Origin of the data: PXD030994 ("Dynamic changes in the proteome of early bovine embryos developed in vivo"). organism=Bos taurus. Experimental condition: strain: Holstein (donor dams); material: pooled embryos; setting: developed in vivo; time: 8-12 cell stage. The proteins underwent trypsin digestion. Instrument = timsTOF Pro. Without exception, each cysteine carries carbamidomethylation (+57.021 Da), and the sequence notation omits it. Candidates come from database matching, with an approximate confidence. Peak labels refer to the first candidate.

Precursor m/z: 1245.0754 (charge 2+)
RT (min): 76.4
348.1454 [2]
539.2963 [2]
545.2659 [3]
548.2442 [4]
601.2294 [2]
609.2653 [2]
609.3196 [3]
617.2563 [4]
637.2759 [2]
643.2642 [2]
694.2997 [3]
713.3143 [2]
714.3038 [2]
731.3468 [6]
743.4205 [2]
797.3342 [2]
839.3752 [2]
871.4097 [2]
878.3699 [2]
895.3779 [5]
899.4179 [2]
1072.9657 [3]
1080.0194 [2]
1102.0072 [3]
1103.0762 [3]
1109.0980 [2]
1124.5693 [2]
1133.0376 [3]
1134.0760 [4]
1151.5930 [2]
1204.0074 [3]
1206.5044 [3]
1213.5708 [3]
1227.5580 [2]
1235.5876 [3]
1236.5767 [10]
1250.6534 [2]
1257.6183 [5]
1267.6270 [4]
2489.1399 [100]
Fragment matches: [(548.2442, "b5"), (617.2563, "b6-H2O"), (731.3468, "b7-NH3"), (839.3752, "y7"), (871.4097, "y15^2"), (878.3699, "b8-NH3"), (1102.0072, "y19^2"), (1236.5767, "precursor-NH3^2"), (1267.6270, "y11"), (2489.1399, "precursor")]
Potential peptides:
* ANTNFSIM[+15.9949]PTESVEIDDALYSR, probability 0.60
* anything else, probability 0.40
Precursor neutral mass: 2488.136 Da